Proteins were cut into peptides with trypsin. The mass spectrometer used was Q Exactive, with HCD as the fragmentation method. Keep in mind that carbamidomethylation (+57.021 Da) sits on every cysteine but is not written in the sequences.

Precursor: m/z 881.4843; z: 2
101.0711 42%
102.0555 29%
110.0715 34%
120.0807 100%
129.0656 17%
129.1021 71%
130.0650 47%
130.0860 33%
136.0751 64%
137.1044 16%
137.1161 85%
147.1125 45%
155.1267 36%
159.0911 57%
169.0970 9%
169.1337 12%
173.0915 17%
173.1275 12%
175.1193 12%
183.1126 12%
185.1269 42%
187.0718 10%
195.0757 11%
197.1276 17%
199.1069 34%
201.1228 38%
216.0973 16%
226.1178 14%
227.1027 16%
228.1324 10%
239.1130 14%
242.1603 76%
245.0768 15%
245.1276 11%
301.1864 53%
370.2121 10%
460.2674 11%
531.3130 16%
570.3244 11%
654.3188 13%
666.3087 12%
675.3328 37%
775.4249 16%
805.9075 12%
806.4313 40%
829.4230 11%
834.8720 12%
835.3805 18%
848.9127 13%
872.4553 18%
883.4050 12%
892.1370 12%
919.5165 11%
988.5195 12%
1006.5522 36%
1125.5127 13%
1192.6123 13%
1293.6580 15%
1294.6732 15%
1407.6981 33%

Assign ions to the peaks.
155.1267 → y1
242.1603 → y2
570.3244 → y5
806.4313 → b7
919.5165 → b8
460.2674 → b8^2
1006.5522 → b9
1192.6123 → b10
1293.6580 → b11
1407.6981 → b12
137.1161 → y1-H2O
988.5195 → b9-H2O
872.4553 → prec-H2O^2
101.0711 → immonium Q
159.0911 → immonium W

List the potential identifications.
R[+10.0083]QPVSLDLSWTNISK[+8.0142] (confidence 0.99)